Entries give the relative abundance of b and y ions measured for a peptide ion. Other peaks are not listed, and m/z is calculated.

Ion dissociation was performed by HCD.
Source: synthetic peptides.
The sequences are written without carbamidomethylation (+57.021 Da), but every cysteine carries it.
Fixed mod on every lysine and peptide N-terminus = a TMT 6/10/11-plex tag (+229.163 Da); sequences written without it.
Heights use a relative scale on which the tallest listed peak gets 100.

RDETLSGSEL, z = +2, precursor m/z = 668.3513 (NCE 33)
<peaks>
132.102 : 5 <y(1)>
261.145 : 3 <y(2)>
348.177 : 2 <y(3)>
386.271 : 2 <b(1)>
422.740 : 9 <b(5)^2>
466.256 : 10 <b(6)^2>
492.230 : 4 <y(5)>
494.767 : 12 <b(7)^2>
501.298 : 10 <b(2)>
538.283 : 30 <b(8)^2>
602.804 : 100 <b(9)^2>
605.314 : 2 <y(6)>
630.341 : 4 <b(3)>
731.389 : 3 <b(4)>
835.404 : 1 <y(8)>
844.473 : 6 <b(5)>
931.505 : 4 <b(6)>
988.526 : 5 <b(7)>
1075.558 : 6 <b(8)>
1204.601 : 4 <b(9)>
</peaks>

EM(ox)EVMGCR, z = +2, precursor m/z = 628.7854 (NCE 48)
<peaks>
175.119 : 100 <y(1)>
335.150 : 12 <y(2)>
359.213 : 67 <b(1)>
392.171 : 23 <y(3)>
506.248 : 4 <b(2)>
523.212 : 22 <y(4)>
622.280 : 44 <y(5)>
635.291 : 22 <b(3)>
751.323 : 23 <y(6)>
</peaks>

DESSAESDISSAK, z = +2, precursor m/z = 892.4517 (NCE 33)
<peaks>
345.197 : 63 <b(1)>
376.276 : 84 <y(1)>
447.313 : 40 <y(2)>
474.240 : 63 <b(2)>
533.285 : 6 <y(8)^2>
534.345 : 43 <y(3)>
561.272 : 32 <b(3)>
621.377 : 70 <y(4)>
648.304 : 31 <b(4)>
719.341 : 30 <b(5)>
720.357 : 6 <y(12)^2>
734.461 : 100 <y(5)>
848.383 : 58 <b(6)>
849.488 : 13 <y(6)>
935.416 : 14 <b(7)>
936.520 : 44 <y(7)>
1050.443 : 91 <b(8)>
1065.562 : 18 <y(8)>
1136.600 : 15 <y(9)>
1163.526 : 21 <b(9)>
1223.632 : 13 <y(10)>
1250.559 : 11 <b(10)>
1310.664 : 17 <y(11)>
1337.591 : 6 <b(11)>
1408.628 : 7 <b(12)>
1439.706 : 10 <y(12)>
</peaks>

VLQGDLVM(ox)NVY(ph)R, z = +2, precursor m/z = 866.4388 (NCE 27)
<peaks>
175.119 : 40 <y(1)>
329.239 : 98 <b(1)>
418.149 : 22 <y(2)>
442.323 : 55 <b(2)>
517.217 : 9 <y(3)>
570.381 : 42 <b(3)>
627.403 : 8 <b(4)>
631.260 : 16 <y(4)>
702.323 : 6 <y(11)^2>
742.430 : 100 <b(5)>
778.295 : 18 <y(5)>
855.514 : 25 <b(6)>
877.364 : 8 <y(6)>
954.582 : 40 <b(7)>
990.448 : 70 <y(7)>
1101.618 : 7 <b(8)>
1105.475 : 7 <y(8)>
1162.496 : 20 <y(9)>
1290.555 : 7 <y(10)>
1314.729 : 10 <b(10)>
1403.639 : 42 <y(11)>
1557.759 : 8 <b(11)>
</peaks>

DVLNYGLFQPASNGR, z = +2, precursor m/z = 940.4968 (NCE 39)
<peaks>
175.119 : 17 <y(1)>
232.140 : 12 <y(2)>
345.197 : 100 <b(1)>
433.215 : 7 <y(4)>
444.266 : 51 <b(2)>
504.252 : 3 <y(5)>
557.350 : 31 <b(3)>
601.305 : 30 <y(6)>
671.393 : 36 <b(4)>
729.364 : 7 <y(7)>
834.456 : 12 <b(5)>
876.432 : 10 <y(8)>
891.477 : 26 <b(6)>
989.516 : 3 <y(9)>
1004.561 : 16 <b(7)>
1046.538 : 14 <y(10)>
1151.630 : 6 <b(8)>
1209.601 : 8 <y(11)>
1279.688 : 4 <b(9)>
1323.644 : 8 <y(12)>
1436.728 : 5 <y(13)>
1535.797 : 7 <y(14)>
</peaks>